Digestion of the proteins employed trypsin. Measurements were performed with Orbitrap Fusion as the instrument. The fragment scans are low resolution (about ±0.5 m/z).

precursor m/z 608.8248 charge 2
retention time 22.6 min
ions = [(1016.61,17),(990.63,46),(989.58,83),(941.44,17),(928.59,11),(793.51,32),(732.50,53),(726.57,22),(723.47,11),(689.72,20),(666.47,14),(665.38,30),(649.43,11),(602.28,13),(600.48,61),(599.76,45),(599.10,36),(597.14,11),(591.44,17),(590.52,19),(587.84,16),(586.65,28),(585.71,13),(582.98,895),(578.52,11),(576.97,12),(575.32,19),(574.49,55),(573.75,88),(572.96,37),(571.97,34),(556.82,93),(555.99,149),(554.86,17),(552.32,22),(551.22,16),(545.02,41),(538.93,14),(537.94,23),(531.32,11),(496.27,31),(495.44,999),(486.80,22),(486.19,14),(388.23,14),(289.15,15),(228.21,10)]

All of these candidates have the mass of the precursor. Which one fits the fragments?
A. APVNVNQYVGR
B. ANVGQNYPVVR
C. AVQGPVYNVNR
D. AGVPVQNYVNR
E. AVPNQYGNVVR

D fits best. Matching b and y ions: 2 for A, 1 for B, 6 for C, 12 for D and 1 for E.

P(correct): 99%
Assignments:
665.38  y5
793.51  y6
989.58  y8
495.44  y8(2+)
545.02  y9(2+)
573.75  y10(2+)
552.32  b6
599.76  prec-18(2+)
990.63  y8 13C